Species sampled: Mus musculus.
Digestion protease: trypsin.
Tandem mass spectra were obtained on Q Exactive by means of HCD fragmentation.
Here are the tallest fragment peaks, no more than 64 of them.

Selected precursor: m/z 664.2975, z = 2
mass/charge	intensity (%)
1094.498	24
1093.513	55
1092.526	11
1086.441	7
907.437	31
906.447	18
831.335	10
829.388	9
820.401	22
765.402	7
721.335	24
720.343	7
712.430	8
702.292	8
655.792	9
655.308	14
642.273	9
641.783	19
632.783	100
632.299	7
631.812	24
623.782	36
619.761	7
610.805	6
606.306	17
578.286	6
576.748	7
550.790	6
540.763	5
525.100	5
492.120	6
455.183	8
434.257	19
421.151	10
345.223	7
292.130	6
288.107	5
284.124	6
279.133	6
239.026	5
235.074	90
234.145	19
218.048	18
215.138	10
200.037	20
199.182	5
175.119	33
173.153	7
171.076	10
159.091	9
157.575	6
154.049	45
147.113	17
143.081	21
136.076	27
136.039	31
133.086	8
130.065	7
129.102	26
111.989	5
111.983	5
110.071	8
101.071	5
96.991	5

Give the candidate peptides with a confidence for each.
SM[Oxidation]WSVN[Deamidated]GDSISK
Reliability: near certain, 99%
Other candidates: nothing close

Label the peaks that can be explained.
ion	m/z
y1-H2O	129.102
y1	147.113
immonium W	159.091
b2-CH4SO	171.076
y2	234.145
b2	235.074
b3	421.151
y4	434.257
y6	606.306
precursor-CH4SO++	632.299
precursor-NH3++	655.792
y7	721.335
y8	820.401
y9	907.437
y10	1093.513

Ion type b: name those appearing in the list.
b2 and b3.